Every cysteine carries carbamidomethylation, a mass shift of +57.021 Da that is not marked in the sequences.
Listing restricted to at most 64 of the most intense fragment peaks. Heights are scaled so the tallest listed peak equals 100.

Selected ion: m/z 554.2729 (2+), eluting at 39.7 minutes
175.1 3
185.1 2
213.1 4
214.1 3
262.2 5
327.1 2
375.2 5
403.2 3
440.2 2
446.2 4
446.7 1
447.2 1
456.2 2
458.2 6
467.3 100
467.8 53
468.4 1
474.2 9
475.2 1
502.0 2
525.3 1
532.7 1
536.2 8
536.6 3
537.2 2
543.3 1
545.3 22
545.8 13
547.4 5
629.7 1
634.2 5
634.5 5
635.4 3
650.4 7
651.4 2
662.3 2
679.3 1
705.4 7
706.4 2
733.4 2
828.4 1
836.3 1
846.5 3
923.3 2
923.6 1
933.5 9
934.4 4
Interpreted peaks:
- 262.2: y2 +SR
- 547.4: y5 +TAL
- 467.3: y9²⁺
- 403.2: b4
- 474.2: b5 +A
- 662.3: b7 +ST
- 733.4: b8 +A
- 846.5: b9 +L
- 456.2: b5-H2O
- 828.4: b9-H2O
- 933.5: y9 or b10
- 545.3: p-H2O²⁺
- 475.2: b5 iso1
Candidates, best first:
  SSPMASTALSR, probability 99%
Mods: none | Chemical formula: C44H78N14O17S | Monoisotopic mass: 1106.5390 Da | Intensity explained: 50% | Bond coverage: 7 of 10 | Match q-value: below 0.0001 | From protein: EamA domain-containing protein (AB1Y20_014532, A0AB34IEM2) | Location: 380-390

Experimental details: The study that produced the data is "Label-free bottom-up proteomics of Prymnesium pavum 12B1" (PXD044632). Sample organism: Prymnesium parvum. Sample conditions: strain: 12B1; material: lyophilized cell pellet; extract: tryptic peptides (urea/SDS lysate). Cleavage enzyme: trypsin. Spectra from Orbitrap Fusion, fragmentation method CID. Fragment m/z values are accurate only to about 0.5.